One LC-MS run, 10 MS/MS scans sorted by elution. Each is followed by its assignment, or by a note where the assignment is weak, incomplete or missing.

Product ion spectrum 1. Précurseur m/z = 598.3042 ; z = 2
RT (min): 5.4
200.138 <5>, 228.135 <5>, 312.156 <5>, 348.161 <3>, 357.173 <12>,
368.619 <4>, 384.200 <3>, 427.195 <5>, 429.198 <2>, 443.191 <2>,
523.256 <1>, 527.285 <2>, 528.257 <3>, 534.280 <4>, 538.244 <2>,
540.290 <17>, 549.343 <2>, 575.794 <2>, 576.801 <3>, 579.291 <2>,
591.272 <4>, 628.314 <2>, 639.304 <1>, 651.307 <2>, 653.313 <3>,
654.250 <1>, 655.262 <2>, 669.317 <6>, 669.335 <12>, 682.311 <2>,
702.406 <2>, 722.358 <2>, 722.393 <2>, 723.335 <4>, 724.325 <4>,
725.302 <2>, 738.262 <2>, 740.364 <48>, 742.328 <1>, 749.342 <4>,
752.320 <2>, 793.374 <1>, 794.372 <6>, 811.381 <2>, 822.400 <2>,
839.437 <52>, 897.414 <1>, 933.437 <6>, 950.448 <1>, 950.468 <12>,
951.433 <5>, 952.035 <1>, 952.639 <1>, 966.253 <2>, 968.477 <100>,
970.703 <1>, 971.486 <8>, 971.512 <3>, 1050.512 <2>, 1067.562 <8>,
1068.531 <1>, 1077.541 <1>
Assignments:
ion	m/z
y8	968.477
y7	839.437
y6	740.364
y4	540.290
y5	669.335
b3	357.173
y8-H2O	950.468
y9	1067.562
b2	228.135
a2	200.138
y9(2+)	534.280
y6-NH3	723.335
y6-H2O	722.358
y7-NH3	822.400
b5	527.285
EVAE internal	429.198
y9-NH3	1050.512
y4-NH3	523.256
Best match: (+57.02)-AVEVAELHDR [fairly high]

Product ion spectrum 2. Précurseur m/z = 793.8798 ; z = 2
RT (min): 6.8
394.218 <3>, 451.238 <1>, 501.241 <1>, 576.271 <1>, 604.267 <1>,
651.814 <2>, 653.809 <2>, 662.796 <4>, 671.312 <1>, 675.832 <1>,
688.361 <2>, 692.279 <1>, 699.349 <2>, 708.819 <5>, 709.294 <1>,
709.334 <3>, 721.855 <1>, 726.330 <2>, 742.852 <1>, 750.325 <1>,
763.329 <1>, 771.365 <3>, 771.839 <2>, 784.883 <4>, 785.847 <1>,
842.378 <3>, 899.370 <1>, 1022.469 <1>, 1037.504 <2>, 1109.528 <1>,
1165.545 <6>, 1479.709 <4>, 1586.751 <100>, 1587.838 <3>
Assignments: no ion series assigned
Best match: not identified

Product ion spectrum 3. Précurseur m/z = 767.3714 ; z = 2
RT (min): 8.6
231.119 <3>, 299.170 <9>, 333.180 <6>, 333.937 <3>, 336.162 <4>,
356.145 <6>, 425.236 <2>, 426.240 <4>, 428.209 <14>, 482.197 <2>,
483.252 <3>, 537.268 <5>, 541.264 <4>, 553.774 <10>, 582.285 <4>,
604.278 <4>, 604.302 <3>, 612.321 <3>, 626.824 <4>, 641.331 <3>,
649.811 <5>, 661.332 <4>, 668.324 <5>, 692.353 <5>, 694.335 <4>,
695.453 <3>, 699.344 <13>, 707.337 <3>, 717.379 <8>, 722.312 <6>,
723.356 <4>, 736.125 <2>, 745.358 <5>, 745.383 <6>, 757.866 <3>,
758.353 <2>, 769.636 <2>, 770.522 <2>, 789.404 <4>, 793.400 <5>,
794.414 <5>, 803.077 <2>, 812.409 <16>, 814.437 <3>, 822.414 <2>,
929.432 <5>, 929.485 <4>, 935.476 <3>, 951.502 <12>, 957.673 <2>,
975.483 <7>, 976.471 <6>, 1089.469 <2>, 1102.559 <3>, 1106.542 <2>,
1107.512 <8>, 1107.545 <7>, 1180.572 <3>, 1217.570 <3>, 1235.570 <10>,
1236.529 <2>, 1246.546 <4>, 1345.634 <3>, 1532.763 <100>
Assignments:
ion	m/z
b4	428.209
y7	699.344
y11	1235.570
y10(2+)	553.774
b3	299.170
y9	975.483
b6	722.312
y8-H2O	794.414
y5	541.264
y13-H2O(2+)	694.335
y6	612.321
y11-H2O	1217.570
y10	1106.542
p-H2O(2+)	758.353
Best match: (+57.02)-AAVEMYISAGEHAK [medium]

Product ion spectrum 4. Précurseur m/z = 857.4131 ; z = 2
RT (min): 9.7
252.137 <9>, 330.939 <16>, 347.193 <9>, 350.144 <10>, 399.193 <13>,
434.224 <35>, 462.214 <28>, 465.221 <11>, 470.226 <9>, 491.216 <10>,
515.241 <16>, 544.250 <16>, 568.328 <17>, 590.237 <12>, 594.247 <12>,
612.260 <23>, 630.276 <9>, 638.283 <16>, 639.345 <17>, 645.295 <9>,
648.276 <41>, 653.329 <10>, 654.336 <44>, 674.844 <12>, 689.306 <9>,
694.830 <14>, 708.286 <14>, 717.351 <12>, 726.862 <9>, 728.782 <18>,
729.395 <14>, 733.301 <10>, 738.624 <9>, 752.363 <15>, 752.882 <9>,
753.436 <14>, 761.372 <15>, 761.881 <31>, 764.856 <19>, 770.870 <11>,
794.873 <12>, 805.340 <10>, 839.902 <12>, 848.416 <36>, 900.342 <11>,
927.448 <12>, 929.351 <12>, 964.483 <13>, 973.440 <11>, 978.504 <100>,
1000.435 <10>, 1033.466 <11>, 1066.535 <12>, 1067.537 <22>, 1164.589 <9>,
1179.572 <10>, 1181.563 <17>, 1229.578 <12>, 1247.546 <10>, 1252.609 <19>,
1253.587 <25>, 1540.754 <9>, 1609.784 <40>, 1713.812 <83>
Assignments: no ion series assigned
Best match: not identified

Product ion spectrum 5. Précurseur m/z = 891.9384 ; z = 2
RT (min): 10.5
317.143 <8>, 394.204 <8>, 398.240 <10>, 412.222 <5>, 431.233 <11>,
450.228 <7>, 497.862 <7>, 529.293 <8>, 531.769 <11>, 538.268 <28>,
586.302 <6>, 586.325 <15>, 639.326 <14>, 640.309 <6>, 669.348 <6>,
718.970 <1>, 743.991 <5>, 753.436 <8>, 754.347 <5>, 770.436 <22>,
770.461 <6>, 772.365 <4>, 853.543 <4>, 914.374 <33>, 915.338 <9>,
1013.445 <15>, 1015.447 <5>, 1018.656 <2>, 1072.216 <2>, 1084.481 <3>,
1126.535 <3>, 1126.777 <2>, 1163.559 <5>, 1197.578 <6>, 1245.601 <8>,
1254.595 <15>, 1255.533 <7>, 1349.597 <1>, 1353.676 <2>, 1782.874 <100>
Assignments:
ion	m/z
p	1782.874
y7	914.374
y4	538.268
b8	770.436
y8	1013.445
y11	1254.595
b6	586.325
y5	639.326
b12	1245.601
b3	317.143
b5	529.293
y10	1197.578
b4-H2O	412.222
y6	754.347
y9	1084.481
b11-H2O	1126.535
y12	1353.676
Best match: (+57.02)-TTGLVGLAVC(+57.02)DTPHER [medium]

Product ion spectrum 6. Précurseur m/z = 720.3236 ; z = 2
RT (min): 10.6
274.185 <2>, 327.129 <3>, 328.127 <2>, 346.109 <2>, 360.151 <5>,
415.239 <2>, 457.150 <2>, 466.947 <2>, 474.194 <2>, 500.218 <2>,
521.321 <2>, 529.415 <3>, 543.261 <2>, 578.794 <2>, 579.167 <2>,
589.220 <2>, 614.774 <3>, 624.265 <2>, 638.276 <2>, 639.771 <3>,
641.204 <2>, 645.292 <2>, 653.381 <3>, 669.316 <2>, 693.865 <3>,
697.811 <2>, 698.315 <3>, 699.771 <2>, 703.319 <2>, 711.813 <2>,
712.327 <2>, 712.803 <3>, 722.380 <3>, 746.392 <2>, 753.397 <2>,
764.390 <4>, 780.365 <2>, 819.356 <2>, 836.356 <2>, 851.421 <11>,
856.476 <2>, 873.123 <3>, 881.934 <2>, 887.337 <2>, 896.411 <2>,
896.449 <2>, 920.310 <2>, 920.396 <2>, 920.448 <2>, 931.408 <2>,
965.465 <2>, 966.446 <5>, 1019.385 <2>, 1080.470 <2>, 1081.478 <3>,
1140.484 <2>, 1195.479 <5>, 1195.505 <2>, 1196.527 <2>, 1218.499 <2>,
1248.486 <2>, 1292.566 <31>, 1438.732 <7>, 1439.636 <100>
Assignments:
ion	m/z
p	1439.636
y11	1292.566
y7	851.421
y8	966.446
b3	360.151
y6	764.390
PDN internal	327.129
b5	589.220
y11-NH3(2+)	638.276
b4	474.194
p-NH3(2+)	711.813
y9	1080.470
y2	274.185
y10	1195.505
b8	920.310
b11-NH3	1248.486
Best match: FPDNN(+0.98)SEDFVVR [high]

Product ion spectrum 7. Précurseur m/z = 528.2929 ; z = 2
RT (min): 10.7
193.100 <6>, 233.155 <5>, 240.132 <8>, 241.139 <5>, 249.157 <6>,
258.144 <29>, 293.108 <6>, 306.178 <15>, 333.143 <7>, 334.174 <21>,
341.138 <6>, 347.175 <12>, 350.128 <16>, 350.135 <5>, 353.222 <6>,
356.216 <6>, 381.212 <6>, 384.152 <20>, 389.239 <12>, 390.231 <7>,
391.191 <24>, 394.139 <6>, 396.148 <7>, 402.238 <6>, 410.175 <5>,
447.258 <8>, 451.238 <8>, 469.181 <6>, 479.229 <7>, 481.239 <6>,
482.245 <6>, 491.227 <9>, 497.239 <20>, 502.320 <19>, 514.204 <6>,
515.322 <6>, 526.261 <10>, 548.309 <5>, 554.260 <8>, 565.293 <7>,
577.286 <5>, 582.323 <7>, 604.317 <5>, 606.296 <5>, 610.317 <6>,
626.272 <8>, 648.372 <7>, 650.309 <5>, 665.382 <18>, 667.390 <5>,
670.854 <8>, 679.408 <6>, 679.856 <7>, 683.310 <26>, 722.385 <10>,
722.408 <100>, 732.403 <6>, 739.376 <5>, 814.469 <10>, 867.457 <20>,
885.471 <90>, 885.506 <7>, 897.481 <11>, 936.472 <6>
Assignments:
ion	m/z
y6	722.408
y7	885.471
y2-H2O	258.144
b3	391.191
b2	334.174
YGYL internal	497.239
YGY internal	384.152
y7-H2O	867.457
y4	502.320
y5	665.382
a2	306.178
y3	389.239
a4	526.261
GYLI internal	447.258
b4	554.260
LIE internal	356.216
Best match: (+57.02)-LYGYLIEK [fairly high]

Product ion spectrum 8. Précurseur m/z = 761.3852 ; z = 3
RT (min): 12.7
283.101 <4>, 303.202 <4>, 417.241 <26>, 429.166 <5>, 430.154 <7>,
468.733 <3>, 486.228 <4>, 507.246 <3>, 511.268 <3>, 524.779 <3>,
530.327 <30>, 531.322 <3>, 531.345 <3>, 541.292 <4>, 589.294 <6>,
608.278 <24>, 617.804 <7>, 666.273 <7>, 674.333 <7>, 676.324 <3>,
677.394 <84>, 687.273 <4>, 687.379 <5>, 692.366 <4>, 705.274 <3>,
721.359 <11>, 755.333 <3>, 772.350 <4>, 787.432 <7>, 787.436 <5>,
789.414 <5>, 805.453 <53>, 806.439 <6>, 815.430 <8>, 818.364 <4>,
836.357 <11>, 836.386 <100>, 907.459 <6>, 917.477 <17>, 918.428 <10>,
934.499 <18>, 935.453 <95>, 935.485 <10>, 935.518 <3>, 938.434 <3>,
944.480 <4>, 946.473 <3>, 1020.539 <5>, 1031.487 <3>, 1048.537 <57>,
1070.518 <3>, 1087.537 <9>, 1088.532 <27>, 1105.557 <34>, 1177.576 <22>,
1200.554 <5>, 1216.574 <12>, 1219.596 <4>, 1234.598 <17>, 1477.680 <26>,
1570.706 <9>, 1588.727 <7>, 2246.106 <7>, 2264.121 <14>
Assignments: no ion series assigned
Best match: not identified

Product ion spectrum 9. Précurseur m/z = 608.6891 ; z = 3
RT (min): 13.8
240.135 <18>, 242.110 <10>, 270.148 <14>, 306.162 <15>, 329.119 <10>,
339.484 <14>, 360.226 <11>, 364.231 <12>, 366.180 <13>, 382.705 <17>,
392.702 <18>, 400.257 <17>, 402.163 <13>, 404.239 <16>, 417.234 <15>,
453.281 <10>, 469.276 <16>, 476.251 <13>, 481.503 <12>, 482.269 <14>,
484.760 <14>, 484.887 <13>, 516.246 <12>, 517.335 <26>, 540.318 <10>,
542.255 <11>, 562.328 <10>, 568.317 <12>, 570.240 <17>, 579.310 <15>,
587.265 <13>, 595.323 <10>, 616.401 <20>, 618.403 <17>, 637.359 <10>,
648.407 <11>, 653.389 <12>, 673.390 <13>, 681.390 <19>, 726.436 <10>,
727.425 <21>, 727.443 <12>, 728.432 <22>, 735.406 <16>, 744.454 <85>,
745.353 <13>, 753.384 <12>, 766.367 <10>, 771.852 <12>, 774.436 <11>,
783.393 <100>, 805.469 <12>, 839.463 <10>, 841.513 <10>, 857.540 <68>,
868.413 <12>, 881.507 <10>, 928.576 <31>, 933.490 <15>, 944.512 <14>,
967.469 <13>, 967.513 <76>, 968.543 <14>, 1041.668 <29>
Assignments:
ion	m/z
b7	783.393
y7	744.454
b9	967.513
y8	857.540
y9	928.576
y10	1041.668
y5	517.335
y7-NH3	727.425
y6	616.401
b7-NH3	766.367
Best match: (+57.02)-SQADKPVLAIQVLGTVK [low]

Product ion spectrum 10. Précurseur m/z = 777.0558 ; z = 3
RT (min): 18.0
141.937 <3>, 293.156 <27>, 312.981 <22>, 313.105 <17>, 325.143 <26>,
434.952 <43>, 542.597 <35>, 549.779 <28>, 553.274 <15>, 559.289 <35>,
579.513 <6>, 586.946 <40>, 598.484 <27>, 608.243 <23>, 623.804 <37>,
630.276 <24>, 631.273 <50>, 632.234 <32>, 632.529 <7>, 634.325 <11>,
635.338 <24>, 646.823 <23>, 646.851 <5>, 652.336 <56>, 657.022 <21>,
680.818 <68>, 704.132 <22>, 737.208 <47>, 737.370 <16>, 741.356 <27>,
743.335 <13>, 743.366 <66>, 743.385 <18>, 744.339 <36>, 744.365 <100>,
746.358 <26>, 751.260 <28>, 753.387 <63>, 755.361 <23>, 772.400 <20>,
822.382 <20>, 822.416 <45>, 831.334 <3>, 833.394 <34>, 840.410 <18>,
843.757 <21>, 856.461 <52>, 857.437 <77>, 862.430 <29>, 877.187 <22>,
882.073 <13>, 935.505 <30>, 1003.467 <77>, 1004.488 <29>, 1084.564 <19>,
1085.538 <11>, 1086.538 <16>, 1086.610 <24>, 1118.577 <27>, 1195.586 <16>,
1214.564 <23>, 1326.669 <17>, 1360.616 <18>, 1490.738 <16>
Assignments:
ion	m/z
b9	1003.467
b12(2+)	680.818
y6	743.366
b7	753.387
b6	652.336
y7	856.461
b8-H2O	822.416
b18-H2O(2+)	1004.488
b10-H2O(2+)	549.779
y5	630.276
y9	1084.564
b8	840.410
b12	1360.616
y11	1326.669
b13(2+)	737.370
y10-H2O	1195.586
b5	553.274
b6-H2O	634.325
Best match: VHQSTVTSYLEDIILNT(-18.01)EER [low]; else VHQSTVTSYLEDIILNTE(-18.01)ER [very low]; else VHQSTVTSYLEDIILNTEE(-18.01)R [very low]
Positional isomers that this scan does not fully resolve.

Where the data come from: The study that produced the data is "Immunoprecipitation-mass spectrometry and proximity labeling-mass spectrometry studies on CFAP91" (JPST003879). Source organism: Mus musculus. The study asks which proteins interact with or lie close to the radial spoke 3 protein CFAP91 in mouse testis and sperm. Testis lysates from wild-type mice and from Cfap91 knockout mice rescued with a CFAP91-BioID2-3xFLAG transgene were immunoprecipitated with anti-FLAG. Sperm from the same genotypes were biotin-labelled and streptavidin pull-downs were analysed by LC-MS/MS. Recorded for this sample: method: nanoLC-MS/MS, timsTOF Pro. Proteolytic enzyme: trypsin.